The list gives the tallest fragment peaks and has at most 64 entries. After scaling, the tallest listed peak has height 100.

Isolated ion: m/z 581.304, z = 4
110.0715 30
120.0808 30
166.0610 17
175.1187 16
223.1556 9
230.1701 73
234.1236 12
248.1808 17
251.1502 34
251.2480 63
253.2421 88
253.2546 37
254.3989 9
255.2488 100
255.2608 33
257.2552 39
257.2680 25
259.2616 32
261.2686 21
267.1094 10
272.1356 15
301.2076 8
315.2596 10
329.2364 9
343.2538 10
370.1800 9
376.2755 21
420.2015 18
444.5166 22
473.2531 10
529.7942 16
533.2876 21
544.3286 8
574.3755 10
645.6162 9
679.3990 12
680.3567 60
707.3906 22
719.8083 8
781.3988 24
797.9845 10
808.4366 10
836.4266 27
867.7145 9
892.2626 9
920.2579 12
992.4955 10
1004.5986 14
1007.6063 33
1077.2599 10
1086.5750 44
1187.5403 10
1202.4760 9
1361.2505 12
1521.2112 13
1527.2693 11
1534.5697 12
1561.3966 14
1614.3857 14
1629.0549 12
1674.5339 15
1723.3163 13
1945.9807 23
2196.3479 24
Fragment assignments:
- Imm-H, 110.0715
- Imm-F, 120.0808
- y1, 175.1187
- a2, 223.1556
- cleaved tag, 230.1701
- b2, 251.1502
- y3, 420.2015
- y4, 533.2876
- internal K(tmt)GE, 544.3286
- y5, 680.3567
- internal EYK(tmt)G, 707.3906
- y6, 781.3988
- y8, 992.4955
- b7, 1086.5750
Best candidate: LHEYK(tmt)GEPFNPTFLMNR
Reliability: 99%
Other candidates: n/a
Formula: C104[13C]4H161N26[15N]O28S | Monoisotopic mass: 2321.1830 Da | Bond coverage: 8 of 16 | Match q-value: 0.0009 | From protein: Cytochrome P450 2F5-like (A0A3Q2FQF3) | Species: Cyprinodon variegatus | Residues whose order the peaks leave open: L1-H2, E3-E7, P8-F9, N10-P11, M15-N16

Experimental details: The sample originates from Cyprinodon variegatus. Sample conditions: run type: fraction series; material: liver; sex: male; TMT mix: 5 ethinyl estradiol 100 ng/L pools and 5 solvent control (DMSO) pools; time: 7 days exposure. Cleaved with trypsin. Instrument for these spectra: LTQ Orbitrap Elite.